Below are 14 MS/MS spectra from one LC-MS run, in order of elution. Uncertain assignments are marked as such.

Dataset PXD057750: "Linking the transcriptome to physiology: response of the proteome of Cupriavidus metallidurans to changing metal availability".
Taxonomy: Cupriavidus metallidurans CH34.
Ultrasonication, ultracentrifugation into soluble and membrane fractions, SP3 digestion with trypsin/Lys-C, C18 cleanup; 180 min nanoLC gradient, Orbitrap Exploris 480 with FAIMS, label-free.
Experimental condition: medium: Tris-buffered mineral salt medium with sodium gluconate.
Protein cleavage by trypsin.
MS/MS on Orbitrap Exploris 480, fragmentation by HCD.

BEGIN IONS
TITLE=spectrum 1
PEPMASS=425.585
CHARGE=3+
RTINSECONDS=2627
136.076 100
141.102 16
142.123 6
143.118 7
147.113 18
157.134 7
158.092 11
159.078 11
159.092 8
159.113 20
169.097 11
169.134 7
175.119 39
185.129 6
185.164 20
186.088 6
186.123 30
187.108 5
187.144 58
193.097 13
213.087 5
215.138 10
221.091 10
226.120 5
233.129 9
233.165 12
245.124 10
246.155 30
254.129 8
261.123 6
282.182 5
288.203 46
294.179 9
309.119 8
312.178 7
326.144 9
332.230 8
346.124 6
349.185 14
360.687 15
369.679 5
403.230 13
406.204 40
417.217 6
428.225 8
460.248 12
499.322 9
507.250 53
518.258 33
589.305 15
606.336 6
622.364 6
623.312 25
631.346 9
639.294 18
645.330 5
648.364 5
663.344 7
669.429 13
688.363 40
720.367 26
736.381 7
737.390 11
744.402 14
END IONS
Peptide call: TIK[Carbamidomethyl]VLGVTGSSR
Confidence in the match: 60%
Lower-ranked matches: [Carbamidomethyl]-TIKVLGVTGSSR, probability 15%
Observed mass: 1273.733 Da
Fragment ions for the first candidate:
- 158.092: y1-NH3
- 175.119: y1
- 187.144: a2
- 215.138: b2
- 245.124: y2-NH3
- 254.129: y5(2+)
- 349.185: y3
- 406.204: y4
- 499.322: b4
- 507.250: y5
- 645.330: y7-H2O
- 663.344: y7
- 669.429: b6

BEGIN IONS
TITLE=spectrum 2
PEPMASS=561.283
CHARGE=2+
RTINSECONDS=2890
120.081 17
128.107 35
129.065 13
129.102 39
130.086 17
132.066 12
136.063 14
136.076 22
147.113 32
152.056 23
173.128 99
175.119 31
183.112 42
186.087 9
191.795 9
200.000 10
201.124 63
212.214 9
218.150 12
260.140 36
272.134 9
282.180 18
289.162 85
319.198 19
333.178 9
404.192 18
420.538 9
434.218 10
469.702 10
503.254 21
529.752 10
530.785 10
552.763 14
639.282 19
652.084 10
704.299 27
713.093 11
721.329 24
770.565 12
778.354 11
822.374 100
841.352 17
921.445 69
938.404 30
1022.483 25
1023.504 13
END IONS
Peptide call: VTVTW[Dioxidation]VDNR
Confidence in the match: 90%
Backbone bonds with an ion: 8 of 8
Observed mass: 1120.551 Da
Order taken from the database: none
Fragment ions:
- 173.128: a2
- 175.119: y1
- 183.112: b2-H2O
- 201.124: b2
- 272.134: y2-NH3
- 282.180: b3-H2O
- 289.162: y2
- 404.192: y3
- 503.254: y4
- 552.763: p-NH3(2+)
- 704.299: y5-NH3
- 721.329: y5
- 822.374: y6
- 921.445: y7
- 1022.483: y8

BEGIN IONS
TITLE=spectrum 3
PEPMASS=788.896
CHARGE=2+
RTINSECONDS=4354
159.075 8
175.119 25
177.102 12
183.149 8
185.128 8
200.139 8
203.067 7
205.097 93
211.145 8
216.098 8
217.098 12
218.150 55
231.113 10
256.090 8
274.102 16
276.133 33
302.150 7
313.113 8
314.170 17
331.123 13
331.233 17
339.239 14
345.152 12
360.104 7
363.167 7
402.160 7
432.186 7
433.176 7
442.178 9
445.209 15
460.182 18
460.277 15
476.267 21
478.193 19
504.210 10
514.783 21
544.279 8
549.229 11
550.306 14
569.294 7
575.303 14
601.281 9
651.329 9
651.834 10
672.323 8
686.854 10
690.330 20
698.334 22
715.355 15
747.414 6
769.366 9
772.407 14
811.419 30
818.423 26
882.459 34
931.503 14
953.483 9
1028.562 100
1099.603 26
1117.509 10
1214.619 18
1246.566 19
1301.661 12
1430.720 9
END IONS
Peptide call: FGASDAPLKDDELAK
Confidence in the match: 99%
Backbone bonds with an ion: 13 of 14
Observed mass: 1575.777 Da
Peptide ends: one end was not made by the enzyme
Order taken from the database: A14-K15
Fragment ions:
- 159.075: int. AS
- 177.102: a2
- 183.149: int. PL-CO
- 185.128: int. LA
- 200.139: y2-H2O
- 203.067: int. SD
- 205.097: b2
- 211.145: int. PL
- 216.098: int. GAS
- 218.150: y2
- 256.090: int. ASD-H2O
- 274.102: int. ASD
- 276.133: b3
- 314.170: int. ELA
- 331.123: int. GASD
- 331.233: y3
- 339.239: int. PLK
- 345.152: b4-H2O
- 360.104: int. DDE
- 363.167: b4
- 460.182: b5-H2O
- 460.277: y4
- 478.193: b5
- 514.783: y9(2+)
- 549.229: b6
- 550.306: y10(2+)
- 569.294: int. PLKDD
- 575.303: y5
- 651.329: y12(2+)
- 651.834: y12(2+)+i
- 672.323: y6-H2O
- 686.854: y13(2+)
- 690.330: y6
- 698.334: int. PLKDDE
- 715.355: y14(2+)
- 818.423: y7
- 931.503: y8
- 1028.562: y9
- 1099.603: y10
- 1117.509: b11
- 1214.619: y11
- 1246.566: b12
- 1301.661: y12

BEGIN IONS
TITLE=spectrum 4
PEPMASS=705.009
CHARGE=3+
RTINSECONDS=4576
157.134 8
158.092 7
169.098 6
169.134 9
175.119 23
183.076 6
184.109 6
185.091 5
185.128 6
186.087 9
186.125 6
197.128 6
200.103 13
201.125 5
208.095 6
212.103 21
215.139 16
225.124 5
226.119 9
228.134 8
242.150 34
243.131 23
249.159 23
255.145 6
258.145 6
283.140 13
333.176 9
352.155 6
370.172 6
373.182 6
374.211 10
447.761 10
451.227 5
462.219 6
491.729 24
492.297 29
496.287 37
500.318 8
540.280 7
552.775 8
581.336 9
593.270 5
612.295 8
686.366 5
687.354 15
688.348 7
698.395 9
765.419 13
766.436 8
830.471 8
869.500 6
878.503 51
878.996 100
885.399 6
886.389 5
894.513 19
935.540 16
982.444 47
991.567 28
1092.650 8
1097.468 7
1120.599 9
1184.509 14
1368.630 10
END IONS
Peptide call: LYPNASVAISDPSWENH[Carbamidomethyl]R
Confidence in the match: 35%
Observed mass: 2112.005 Da
Fragment ions:
- 158.092: y1-NH3
- 175.119: y1
- 249.159: a2
- 258.145: int. ASV
- 283.140: int. PNA
- 370.172: int. PNAS
- 374.211: b3
- 491.729: y7(2+)
- 540.280: int. PNASVA
- 612.295: y4
- 885.399: y6
- 982.444: y7
- 1097.468: y8
- 1184.509: y9
- 1368.630: y11

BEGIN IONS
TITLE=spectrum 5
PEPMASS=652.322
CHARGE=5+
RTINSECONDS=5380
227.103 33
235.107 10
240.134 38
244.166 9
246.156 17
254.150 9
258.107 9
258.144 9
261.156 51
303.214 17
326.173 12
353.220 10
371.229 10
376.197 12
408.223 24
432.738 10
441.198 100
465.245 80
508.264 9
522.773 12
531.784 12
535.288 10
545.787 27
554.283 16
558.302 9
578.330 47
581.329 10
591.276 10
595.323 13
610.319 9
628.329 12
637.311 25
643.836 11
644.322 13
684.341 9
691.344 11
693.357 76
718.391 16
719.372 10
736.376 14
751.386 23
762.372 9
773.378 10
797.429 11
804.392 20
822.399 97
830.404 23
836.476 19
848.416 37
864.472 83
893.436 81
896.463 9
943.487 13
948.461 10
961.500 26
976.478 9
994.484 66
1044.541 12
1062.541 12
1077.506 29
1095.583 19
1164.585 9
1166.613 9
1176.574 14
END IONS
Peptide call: IVAYTLEAENFESIHN[Deamidated]HSAYAVIEHDKR
Confidence in the match: 30%
Lower-ranked matches: IVAYTLEAEN[Deamidated]FESIHNHSAYAVIEHDKR, probability 15%
Observed mass: 3256.574 Da
Fragment ions for the first candidate:
- 303.214: y2
- 684.341: y5
- 762.372: y13-NH3(2+)
- 797.429: y6
- 830.404: y14-H2O(2+)
- 976.478: b17-H2O(2+)
- 1077.506: y18(2+)

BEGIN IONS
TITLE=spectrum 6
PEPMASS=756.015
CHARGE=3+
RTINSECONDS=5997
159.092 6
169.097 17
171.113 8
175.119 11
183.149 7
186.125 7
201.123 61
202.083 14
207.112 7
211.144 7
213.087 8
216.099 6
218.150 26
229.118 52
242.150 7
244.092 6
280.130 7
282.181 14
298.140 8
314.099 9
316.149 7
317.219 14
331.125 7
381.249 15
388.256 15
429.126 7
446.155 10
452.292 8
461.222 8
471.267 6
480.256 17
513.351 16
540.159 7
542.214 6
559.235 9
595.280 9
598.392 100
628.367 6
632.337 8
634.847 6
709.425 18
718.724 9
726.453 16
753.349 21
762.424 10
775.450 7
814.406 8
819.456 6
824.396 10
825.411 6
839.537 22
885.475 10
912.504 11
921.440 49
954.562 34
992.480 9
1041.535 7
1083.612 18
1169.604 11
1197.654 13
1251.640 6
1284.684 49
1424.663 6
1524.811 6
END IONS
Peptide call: LGAAWSIDPDSC[Carbamidomethyl]APASADASFR isolated at M+1
Confidence in the match: 90%
Backbone bonds with an ion: 10 of 21
Observed mass: 2265.023 Da (M+1 peak)
Order taken from the database: L1-G2, A4-D8, P9-C12, S16-A17, A19-F21
Fragment ions:
- 159.092: imm. W
- 171.113: b2
- 175.119: y1
- 242.150: b3
- 298.140: y5(2+)
- 461.222: y9(2+)
- 480.256: y4
- 595.280: y5
- 753.349: y7
- 814.406: b8
- 824.396: y8
- 921.440: y9
- 992.480: y10

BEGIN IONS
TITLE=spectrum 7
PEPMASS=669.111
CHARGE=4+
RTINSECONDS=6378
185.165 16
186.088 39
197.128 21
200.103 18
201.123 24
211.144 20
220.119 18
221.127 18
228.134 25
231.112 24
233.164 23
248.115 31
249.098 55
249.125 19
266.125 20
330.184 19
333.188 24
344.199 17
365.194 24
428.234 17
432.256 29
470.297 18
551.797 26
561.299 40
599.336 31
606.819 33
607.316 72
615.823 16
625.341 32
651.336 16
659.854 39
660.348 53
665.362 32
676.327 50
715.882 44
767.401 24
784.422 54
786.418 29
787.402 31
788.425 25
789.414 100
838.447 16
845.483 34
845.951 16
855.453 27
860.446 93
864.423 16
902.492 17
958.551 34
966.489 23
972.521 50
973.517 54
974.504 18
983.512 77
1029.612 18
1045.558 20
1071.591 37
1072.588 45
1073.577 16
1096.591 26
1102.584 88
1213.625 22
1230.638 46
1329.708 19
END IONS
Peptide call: KDLLEANAQIFTVQGK[Carbamidomethyl]ALDEVASR
Confidence in the match: 75%
Observed mass: 2672.415 Da
Fragment ions:
- 186.088: int. AN
- 200.103: int. AQ
- 201.123: int. TV
- 221.127: int. FT-CO
- 228.134: int. VQ
- 231.112: int. FT-H2O
- 249.125: int. FT
- 333.188: y3
- 428.234: b8(2+)
- 432.256: y4
- 470.297: b4
- 551.797: y10(2+)
- 561.299: y5
- 599.336: b5
- 606.819: y11-H2O(2+)
- 607.316: y11-NH3(2+)
- 615.823: y11(2+)
- 665.362: y12(2+)
- 676.327: y6
- 715.882: y13(2+)
- 767.401: b7-NH3
- 784.422: b7
- 786.418: b14(2+)
- 789.414: y7
- 838.447: b8-NH3
- 845.951: y15(2+)
- 855.453: b8
- 860.446: y8
- 966.489: b9-NH3
- 983.512: b9
- 1045.558: y9
- 1096.591: b10
- 1102.584: y10
- 1213.625: y11-NH3
- 1230.638: y11
- 1329.708: y12

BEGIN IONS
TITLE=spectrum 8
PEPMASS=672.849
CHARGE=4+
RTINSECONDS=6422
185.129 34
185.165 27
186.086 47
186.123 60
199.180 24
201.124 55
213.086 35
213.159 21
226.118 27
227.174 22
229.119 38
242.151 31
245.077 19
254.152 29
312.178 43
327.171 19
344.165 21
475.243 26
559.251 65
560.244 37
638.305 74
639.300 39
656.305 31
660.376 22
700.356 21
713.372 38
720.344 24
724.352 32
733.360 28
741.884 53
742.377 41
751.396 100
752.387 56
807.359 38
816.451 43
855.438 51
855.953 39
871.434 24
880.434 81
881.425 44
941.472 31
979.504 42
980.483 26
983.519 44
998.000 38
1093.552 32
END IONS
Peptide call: DRTADIPTLK[Carbamidomethyl]EQGINVEIYNWR
Confidence in the match: 35%
Observed mass: 2687.367 Da
Fragment ions:
- 475.243: y3
- 559.251: b5
- 638.305: y4
- 713.372: b12(2+)
- 733.360: b13-NH3(2+)
- 741.884: b13(2+)
- 751.396: y5
- 855.438: b15(2+)
- 880.434: y6
- 979.504: y7
- 983.519: b9
- 1093.552: y8

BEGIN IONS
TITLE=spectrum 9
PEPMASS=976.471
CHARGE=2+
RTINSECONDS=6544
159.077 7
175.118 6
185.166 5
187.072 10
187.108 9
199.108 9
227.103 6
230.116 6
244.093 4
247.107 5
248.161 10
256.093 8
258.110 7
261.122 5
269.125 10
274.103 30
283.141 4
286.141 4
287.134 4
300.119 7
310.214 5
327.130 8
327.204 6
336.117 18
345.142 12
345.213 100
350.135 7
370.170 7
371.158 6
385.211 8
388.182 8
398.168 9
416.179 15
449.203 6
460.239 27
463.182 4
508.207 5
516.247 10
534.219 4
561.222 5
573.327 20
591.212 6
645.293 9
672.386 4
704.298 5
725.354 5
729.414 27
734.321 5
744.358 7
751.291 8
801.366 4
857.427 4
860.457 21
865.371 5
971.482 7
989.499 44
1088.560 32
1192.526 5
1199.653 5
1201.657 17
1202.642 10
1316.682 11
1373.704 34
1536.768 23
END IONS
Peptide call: AASGEYGDLVEMGVLDPTK
Confidence in the match: 99%
Backbone bonds with an ion: 15 of 18
Observed mass: 1950.927 Da
Peptide ends: one end was not made by the enzyme
Order taken from the database: A1-S3, T18-K19
Fragment ions:
- 159.077: int. AS
- 187.072: int. GE
- 199.108: int. PT
- 230.116: b3
- 248.161: y2
- 256.093: int. SGE-H2O
- 269.125: b4-H2O
- 274.103: int. SGE
- 286.141: int. GDL
- 287.134: b4
- 327.204: y3-H2O
- 336.117: int. YGD
- 345.142: int. ASGE
- 345.213: y3
- 350.135: int. GEY
- 385.211: int. GDLV
- 388.182: a5
- 398.168: b5-H2O
- 416.179: b5
- 449.203: int. YGDL
- 460.239: y4
- 573.327: y5
- 672.386: y6
- 729.414: y7
- 751.291: b8
- 860.457: y8
- 971.482: y9-H2O
- 989.499: y9
- 1088.560: y10
- 1201.657: y11
- 1316.682: y12
- 1373.704: y13
- 1536.768: y14

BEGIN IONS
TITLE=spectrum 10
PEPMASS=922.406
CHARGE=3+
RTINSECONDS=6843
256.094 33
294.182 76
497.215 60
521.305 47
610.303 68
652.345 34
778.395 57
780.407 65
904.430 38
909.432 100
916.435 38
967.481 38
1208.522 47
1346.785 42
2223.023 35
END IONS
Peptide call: LPPAC[Carbamidomethyl]APAMVAC[Carbamidomethyl]DDN[Deamidated]GTNEGAMNLFK
Confidence in the match: 75%
Lower-ranked matches: LPPAC[Carbamidomethyl]APAMVAC[Carbamidomethyl]DDNGTN[Deamidated]EGAMNLFK, probability 10%
Observed mass: 2764.196 Da
Fragment ions for the first candidate:
- 294.182: y2
- 497.215: int. PPAC[Carbamidomethyl]A
- 521.305: y4
- 610.303: b6
- 652.345: y5
- 778.395: b8
- 780.407: y7
- 909.432: b9

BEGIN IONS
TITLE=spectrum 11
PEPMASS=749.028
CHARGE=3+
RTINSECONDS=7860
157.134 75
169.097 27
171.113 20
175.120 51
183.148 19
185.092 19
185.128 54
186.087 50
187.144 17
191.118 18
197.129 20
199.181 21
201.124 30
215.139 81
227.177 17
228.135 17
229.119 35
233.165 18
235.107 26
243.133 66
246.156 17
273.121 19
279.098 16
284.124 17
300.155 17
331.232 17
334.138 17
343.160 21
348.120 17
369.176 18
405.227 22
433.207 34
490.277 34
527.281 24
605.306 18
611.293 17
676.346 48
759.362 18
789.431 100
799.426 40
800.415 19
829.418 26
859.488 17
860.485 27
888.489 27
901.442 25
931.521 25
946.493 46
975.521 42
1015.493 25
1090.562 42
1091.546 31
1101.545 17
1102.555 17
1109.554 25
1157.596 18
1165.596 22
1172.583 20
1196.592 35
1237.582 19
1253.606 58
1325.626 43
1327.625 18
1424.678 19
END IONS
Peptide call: GGALSMTTTVESYFGSHIMVR isolated at M+1
Confidence in the match: 90%
Backbone bonds with an ion: 8 of 20
Observed mass: 2244.062 Da (M+1 peak)
Order taken from the database: G1-A3, L4-V10, G15-I18, M19-V20
Fragment ions:
- 175.120: y1
- 186.087: b3
- 405.227: y3
- 799.426: y7
- 901.442: b10-H2O
- 946.493: y8
- 1091.546: y9-H2O
- 1109.554: y9
- 1196.592: y10
- 1325.626: y11

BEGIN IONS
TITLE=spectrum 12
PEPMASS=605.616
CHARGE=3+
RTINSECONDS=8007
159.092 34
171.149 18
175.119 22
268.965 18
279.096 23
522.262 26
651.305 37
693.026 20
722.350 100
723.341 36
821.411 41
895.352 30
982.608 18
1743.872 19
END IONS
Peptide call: SGAGSAWYDVVAEEFAR
Confidence in the match: 90%
Backbone bonds with an ion: 6 of 16
Observed mass: 1813.826 Da
Peptide ends: one end was not made by the enzyme
Order taken from the database: S1-D9, E14-A16
Fragment ions:
- 159.092: imm. W
- 175.119: y1
- 279.096: int. YD
- 522.262: y4
- 651.305: y5
- 722.350: y6
- 821.411: y7
- 895.352: b9

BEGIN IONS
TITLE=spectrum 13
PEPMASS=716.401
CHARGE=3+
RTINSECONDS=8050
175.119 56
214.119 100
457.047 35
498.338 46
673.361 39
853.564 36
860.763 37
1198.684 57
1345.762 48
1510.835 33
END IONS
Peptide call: VNLGVGVYFTDEGK[Carbamidomethyl]IPLLR
Confidence in the match: 40%
Observed mass: 2146.181 Da
Fragment ions:
- 175.119: y1
- 214.119: b2
- 498.338: y4
- 853.564: y7
- 1198.684: y10
- 1345.762: y11

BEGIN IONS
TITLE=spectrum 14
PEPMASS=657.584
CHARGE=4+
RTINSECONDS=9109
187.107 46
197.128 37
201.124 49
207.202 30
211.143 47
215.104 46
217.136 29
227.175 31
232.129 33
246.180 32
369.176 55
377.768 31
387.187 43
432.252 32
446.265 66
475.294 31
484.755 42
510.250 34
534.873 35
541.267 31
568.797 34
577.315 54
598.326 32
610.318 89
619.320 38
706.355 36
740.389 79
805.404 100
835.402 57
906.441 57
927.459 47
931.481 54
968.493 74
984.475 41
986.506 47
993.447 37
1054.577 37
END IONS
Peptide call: RFGLN[Deamidated]HIEPATLEELAEEMGLTR
Confidence in the match: 75%
Observed mass: 2626.307 Da
Fragment ions:
- 446.265: y4
- 484.755: b8(2+)
- 568.797: b10(2+)
- 577.315: y5
- 610.318: b11-H2O(2+)
- 619.320: b11(2+)
- 706.355: y6
- 740.389: b13(2+)
- 835.402: y7
- 906.441: y8
- 968.493: b8